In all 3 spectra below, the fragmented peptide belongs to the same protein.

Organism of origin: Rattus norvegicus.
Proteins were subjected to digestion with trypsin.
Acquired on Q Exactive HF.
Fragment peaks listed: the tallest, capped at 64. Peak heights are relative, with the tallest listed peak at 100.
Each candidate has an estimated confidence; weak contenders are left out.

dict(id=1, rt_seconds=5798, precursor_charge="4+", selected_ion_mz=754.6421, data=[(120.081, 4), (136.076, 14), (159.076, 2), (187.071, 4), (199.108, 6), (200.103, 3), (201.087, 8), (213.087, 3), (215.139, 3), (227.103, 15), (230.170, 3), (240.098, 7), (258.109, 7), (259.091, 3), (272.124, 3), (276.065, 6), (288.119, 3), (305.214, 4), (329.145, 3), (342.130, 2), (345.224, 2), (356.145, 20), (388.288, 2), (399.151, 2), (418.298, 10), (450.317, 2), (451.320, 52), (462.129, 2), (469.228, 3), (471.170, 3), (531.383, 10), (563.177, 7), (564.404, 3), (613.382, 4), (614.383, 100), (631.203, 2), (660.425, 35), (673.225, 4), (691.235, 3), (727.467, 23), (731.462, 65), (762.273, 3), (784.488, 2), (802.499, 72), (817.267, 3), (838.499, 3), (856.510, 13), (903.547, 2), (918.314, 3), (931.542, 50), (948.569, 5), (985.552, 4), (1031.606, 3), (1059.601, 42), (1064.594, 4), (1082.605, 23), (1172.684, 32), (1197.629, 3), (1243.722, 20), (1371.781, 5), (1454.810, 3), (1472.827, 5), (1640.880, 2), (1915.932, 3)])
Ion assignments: 136.076 imm Y; 159.076 int. TG; 187.071 int. GE; 199.108 int. PE-CO; 200.103 int. AQ; 201.087 int. EA; 213.087 int. DP; 227.103 int. PE; 240.098 int. EQ-H2O; 258.109 int. EQ; 259.091 int. EE; 272.124 int. EAA; 276.065 int. C(+57.02)D; 288.119 int. TGE; 305.214 cleaved tag; 329.145 int. AEQ; 342.130 int. DPE; 356.145 int. PEE; 418.298 b1; 451.320 y1; 462.129 int. GEC(+57.02)D; 469.228 int. PEEI; 471.170 int. DPEE; 531.383 b2; 614.383 y2; 660.425 b3; 727.467 y3; 731.462 b4; 784.488 b5-H2O; 802.499 b5; 838.499 y4-H2O; 856.510 y4; 903.547 a6; 931.542 b6; 985.552 y5; 1031.606 a7; 1059.601 b7; 1064.594 y6-H2O; 1082.605 y6; 1172.684 b8; 1197.629 y7; 1243.722 b9; 1371.781 b10; 1454.810 b11-H2O; 1472.827 b11; 1640.880 b13-H2O; 1915.932 b15-H2O
What it could be:
- (+304.21)-LLEAAEQLAQTGEC(+57.02)DPEEIYK(+304.21) (99%)

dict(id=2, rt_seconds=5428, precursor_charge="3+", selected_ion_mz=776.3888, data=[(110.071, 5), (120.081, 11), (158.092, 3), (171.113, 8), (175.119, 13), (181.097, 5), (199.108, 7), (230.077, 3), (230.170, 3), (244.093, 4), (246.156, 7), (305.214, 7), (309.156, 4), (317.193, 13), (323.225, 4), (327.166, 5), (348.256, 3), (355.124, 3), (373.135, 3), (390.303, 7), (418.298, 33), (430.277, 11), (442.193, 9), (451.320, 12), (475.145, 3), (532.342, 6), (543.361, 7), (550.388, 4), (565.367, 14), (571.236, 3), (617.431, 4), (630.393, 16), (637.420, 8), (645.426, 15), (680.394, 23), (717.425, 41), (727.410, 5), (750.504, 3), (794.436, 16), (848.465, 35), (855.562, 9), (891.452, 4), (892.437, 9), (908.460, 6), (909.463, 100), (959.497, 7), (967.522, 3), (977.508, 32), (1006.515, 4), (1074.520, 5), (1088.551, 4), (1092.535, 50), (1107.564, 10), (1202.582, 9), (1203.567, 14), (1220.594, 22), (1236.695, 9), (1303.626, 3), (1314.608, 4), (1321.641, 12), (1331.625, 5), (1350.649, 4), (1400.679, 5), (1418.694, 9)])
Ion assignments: 120.081 imm F; 158.092 y1-NH3; 171.113 int. PT-CO; 175.119 y1; 181.097 int. PT-H2O; 199.108 int. PT; 230.077 int. DN; 244.093 int. QD; 246.156 y2; 305.214 cleaved tag; 309.156 int. PTQ-H2O; 317.193 y3; 327.166 int. PTQ; 355.124 int. QDE-H2O; 373.135 int. QDE; 390.303 a1; 418.298 b1; 430.277 y4; 442.193 int. DPTQ; 543.361 y5; 565.367 b2; 571.236 int. PTQDE; 630.393 y6; 680.394 b3; 717.425 y7; 794.436 b4; 848.465 y8; 891.452 b5-H2O; 892.437 b5-NH3; 909.463 b5; 959.497 y9-H2O; 977.508 y9; 1006.515 b6; 1074.520 y10-H2O; 1092.535 y10; 1107.564 b7; 1202.582 y11-H2O; 1203.567 y11-NH3; 1220.594 y11; 1303.626 y12-H2O; 1321.641 y12; 1350.649 b9; 1400.679 y13-H2O; 1418.694 y13
What it could be:
- (+304.21)-IFDNDPTQDEMSSLLAAR (99%)

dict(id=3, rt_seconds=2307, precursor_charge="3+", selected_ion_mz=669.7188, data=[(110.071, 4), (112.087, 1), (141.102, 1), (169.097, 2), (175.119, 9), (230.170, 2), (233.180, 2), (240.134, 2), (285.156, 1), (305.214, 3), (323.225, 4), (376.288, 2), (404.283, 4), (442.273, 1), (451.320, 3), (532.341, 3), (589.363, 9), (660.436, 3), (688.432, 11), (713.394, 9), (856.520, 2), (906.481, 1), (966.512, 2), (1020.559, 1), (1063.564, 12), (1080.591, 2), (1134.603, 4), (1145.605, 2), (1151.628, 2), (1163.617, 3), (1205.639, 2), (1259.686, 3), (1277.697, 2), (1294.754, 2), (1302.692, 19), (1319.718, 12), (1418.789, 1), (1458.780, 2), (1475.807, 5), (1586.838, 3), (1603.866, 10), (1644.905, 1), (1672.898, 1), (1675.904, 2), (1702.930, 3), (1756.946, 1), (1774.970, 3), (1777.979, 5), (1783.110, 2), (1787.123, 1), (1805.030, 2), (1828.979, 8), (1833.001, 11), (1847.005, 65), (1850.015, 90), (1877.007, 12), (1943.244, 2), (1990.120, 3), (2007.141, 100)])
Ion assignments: 112.087 imm R-NH3; 175.119 y1; 240.134 int. PAA; 285.156 int. QGV; 305.214 cleaved tag; 376.288 a1; 404.283 b1; 532.341 b2; 589.363 b3; 660.436 a4; 688.432 b4; 713.394 y6; 856.520 b6; 966.512 y8-NH3; 1063.564 y9-NH3; 1080.591 y9; 1134.603 y10-NH3; 1151.628 y10; 1205.639 y11-NH3; 1294.754 b10; 1302.692 y12-NH3; 1319.718 y12; 1418.789 y13; 1458.780 y14-NH3; 1475.807 y14; 1586.838 y15-NH3; 1603.866 y15; 2007.141 p
What it could be:
- (+304.21)-VQGVPAAPNRPIAQER (99%)

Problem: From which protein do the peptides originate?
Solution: Kalirin (Kalrn, P97924).